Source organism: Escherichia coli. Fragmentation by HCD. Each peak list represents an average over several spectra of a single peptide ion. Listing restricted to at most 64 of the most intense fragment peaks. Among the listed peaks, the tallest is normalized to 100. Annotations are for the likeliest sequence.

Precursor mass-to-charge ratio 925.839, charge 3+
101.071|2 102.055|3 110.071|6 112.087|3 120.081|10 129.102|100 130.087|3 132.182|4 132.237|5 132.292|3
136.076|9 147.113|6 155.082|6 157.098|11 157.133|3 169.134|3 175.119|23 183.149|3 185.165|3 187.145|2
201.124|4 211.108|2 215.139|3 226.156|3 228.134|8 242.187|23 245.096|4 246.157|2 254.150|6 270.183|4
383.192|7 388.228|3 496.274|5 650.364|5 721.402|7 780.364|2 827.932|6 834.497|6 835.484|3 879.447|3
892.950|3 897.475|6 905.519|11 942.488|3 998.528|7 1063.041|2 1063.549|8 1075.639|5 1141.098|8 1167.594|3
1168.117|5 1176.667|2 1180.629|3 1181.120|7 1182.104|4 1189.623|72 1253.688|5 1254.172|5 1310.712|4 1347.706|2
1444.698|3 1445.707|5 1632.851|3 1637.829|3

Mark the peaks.
y1 +R 175.119, y2 +A 246.157, y4 +AA 388.228, y6 +YV 650.364, y7 +A 721.402, y8 +L 834.497, y9 +A 905.519, y11 +GI 1075.639, y12 +T 1176.667, y14 +GN 1347.706, y17 +PTS 1632.851, y20++ +LVE[Cation:Na] 998.528, y21++ +E 1063.041, y23++ +GV 1141.098, y24++ +P 1189.623, y25++ +K 1253.688, b2 +GV 157.098, b3 +L 270.183, b18++ 879.447, b22++ 1063.549, y24-H2O++ 1180.629, y24-NH3++ 1181.120, a2 129.102, a3 242.187, internal-PG 155.082, internal-KP 226.156, internal-PGV 254.150, internal-PGVE 383.192, internal-PGVEL 496.274, imm E 102.055, imm R-NH3 112.087, imm Y 136.076, y25++ isotope 1254.172

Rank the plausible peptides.
GVLKPGVELVEPTSGNTGIALAYVAAAR and a sodium ion in place of a proton (+21.982 Da), position not fixed by the fragments (confidence 99%)

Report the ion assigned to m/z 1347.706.
The ion at m/z 1347.706 is y14, corresponding to the last 14 residues (GNTGIALAYVAAAR), charge 1+.

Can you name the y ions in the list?
y1, y2, y4, y6, y7, y8, y9, y11, y12, y14, y17, y20, y21, y23, y24 and y25.

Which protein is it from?
Cysteine synthase A (cysK, P0ABK5), residues 57 to 84.

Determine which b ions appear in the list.
b2, b3, b18 and b22.